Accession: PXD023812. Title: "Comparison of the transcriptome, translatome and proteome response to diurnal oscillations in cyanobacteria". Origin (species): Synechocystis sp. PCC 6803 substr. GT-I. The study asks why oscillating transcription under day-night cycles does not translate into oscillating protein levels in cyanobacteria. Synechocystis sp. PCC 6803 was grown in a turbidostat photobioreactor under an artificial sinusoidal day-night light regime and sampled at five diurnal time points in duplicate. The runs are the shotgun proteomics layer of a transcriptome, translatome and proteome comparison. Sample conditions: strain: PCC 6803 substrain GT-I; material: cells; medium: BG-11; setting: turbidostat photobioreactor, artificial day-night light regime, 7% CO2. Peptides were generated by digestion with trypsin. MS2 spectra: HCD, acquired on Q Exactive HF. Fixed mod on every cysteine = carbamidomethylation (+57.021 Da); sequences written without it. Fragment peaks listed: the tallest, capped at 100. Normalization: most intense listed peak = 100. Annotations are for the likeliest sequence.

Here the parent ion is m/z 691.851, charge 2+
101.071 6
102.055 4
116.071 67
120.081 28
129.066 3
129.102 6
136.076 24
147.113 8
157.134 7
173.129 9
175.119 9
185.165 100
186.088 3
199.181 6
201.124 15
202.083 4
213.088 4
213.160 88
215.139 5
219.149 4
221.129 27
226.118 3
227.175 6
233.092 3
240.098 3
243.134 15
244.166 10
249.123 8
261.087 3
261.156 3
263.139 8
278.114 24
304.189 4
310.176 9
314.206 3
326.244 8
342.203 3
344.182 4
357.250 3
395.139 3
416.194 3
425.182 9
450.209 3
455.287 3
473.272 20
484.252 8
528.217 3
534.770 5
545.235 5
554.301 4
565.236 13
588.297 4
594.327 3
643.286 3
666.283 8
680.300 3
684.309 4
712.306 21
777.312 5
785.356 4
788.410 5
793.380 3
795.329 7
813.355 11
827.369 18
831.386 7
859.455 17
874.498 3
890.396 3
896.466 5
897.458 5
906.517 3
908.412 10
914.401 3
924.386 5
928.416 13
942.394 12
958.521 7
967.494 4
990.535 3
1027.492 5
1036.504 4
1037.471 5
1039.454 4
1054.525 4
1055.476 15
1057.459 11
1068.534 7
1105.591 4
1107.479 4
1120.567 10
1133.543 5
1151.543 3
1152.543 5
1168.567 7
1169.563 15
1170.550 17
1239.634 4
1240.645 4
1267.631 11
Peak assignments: 116.071 y1 +P; 263.139 y2 +F; 643.286 y5 +HQD; 827.369 y7 +PS; 928.416 y8 +T; 1057.459 y9 +E; 1170.550 y10 +I; 213.160 b2 +VL; 326.244 b3 +I; 455.287 b4 +E; 1120.567 b10; 1267.631 b11 +F; 712.306 y6-H2O; 1039.454 y9-H2O; 1152.543 y10-H2O; 185.165 a2; 1239.634 a11; 199.181 int LI-CO; 215.139 int IE-CO; 227.175 int LI; 243.134 int IE; 344.182 int IET; 450.209 int PSHQ; 528.217 int HQDF; 565.236 int PSHQD; 101.071 imm. Q; 102.055 imm. E; 120.081 imm. F; 1240.645 a11 isotope
Interpretation: VLIETPSHQDFP - secure
PTMs: none; Chemical formula: C63H95N15O20; Calculated monoisotopic mass: 1381.6878 Da; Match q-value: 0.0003; Protein match: Slr6042 protein (slr6042, Q6YRW2); Residues: 534-545; Organism: Synechocystis sp.; Observed mass: 1381.687 Da
Probable second peptide in the scan: LVNSADNLMIYK, 2+, precursor 690.86. Ions: 147.113 y1; 310.176 y2; 554.301 y4; 967.494 y8; 1054.525 y9; 1168.567 y10